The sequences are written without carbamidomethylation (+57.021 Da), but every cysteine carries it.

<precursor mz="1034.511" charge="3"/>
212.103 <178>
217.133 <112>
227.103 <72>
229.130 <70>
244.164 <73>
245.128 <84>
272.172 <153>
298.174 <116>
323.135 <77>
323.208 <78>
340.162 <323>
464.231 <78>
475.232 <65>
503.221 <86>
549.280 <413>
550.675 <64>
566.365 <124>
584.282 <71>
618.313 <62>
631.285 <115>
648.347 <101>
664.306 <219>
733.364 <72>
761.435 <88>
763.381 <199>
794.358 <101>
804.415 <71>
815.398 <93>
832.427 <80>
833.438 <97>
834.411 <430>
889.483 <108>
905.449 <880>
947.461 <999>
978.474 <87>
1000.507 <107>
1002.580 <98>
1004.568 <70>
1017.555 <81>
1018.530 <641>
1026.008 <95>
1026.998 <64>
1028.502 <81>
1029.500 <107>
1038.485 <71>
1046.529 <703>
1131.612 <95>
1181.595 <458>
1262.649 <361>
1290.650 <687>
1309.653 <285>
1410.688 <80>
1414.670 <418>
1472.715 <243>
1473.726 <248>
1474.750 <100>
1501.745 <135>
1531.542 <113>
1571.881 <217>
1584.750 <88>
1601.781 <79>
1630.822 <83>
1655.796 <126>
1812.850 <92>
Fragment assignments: 272.172 y2 +PR, 549.280 y4 +YN, 664.306 y5 +D, 763.381 y6 +V, 834.411 y7 +A, 905.449 y8 +A, 1018.530 y9 +I, 1181.595 y10 +Y, 1309.653 y11 +Q, 1472.715 y12 +Y, 1028.502 y17(2+), 733.364 b6, 832.427 b7 +V, 947.461 b8 +D, 1046.529 b9 +V, 1290.650 b11 +PF, 1501.745 b13 +PN, 815.398 b14(2+) +Q, 1029.500 b9-NH3, 1262.649 a11, 212.103 PN internal, 217.133 PF-CO internal, 245.128 PF internal, 340.162 PNQ internal, 584.282 PFPNQ internal, 631.285 PNQYQ internal, 1473.726 y12 iso1
Candidate: LNRGEYVDVPFPNQYQYIAAVDYNPR
Confidence: near certain
Modified residues: none
Elemental formula: C142H205N37O42
Share of listed intensity explained: 69%
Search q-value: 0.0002
From protein: Adhesion G protein-coupled receptor L2 (ADGRL2, O95490)
Residues: 348-373
Residues the ladder does not order: L1-Y6, P10-F11, P12-N13, Y23-N24, P25-R26

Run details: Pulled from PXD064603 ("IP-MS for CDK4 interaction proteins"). Biological source: Homo sapiens. Sample conditions: strain: HEK-293T; material: cells; genotype: Flag empty vector; treatment: anti-Flag immunoprecipitation; time: 48 h after transfection; extract: Flag M2-agarose pull-down, SDS-PAGE. The digestion used trypsin. MS/MS on Orbitrap Fusion Lumos, fragmentation by HCD.